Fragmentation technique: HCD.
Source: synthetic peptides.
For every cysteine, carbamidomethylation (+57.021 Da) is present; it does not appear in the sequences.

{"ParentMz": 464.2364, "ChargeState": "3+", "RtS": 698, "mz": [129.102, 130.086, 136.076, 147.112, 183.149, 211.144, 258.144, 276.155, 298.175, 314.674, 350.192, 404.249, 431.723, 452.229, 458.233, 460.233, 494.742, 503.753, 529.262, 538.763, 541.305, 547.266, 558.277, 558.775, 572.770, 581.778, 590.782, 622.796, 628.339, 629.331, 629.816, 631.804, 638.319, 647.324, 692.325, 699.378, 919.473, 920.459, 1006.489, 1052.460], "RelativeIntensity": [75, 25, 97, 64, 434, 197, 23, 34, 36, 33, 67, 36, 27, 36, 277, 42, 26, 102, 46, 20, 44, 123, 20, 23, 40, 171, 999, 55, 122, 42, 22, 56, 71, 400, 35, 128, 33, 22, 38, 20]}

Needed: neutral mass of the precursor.
By the relation M = (m/z − 1.00728) × 3, M is 1389.687 Da.

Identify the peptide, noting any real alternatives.
PLSSSGYASHKEK
Confidence: high, 99%

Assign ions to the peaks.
{"y1": 147.112, "y2": 276.155, "y3": 404.249, "y4": 541.305, "y5": 628.339, "y5^2": 314.674, "y6": 699.378, "y6^2": 350.192, "y7^2": 431.723, "y8^2": 460.233, "y9": 1006.489, "y9^2": 503.753, "y10^2": 547.266, "y11^2": 590.782, "y12^2": 647.324, "b2": 211.144, "b3": 298.175, "b6": 529.262, "b7": 692.325, "b11^2": 558.277, "b12^2": 622.796, "y1-H2O": 129.102, "y1-NH3": 130.086, "y2-H2O": 258.144, "y9-H2O^2": 494.742, "y11-H2O^2": 581.778, "y12-H2O^2": 638.319, "a2": 183.149, "p-H2O^3": 458.233, "Imm-Y": 136.076, "b11^2 iso1": 558.775}

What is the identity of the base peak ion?
The peak at m/z 590.782 is assigned to y11^2, which represents the last 11 residues (SSSGYASHKEK), charge 2+.

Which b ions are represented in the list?
b2, b3, b6, b7, b11 and b12.

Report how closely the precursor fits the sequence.
The calculated m/z is 464.2369, so the error is -1.1 ppm.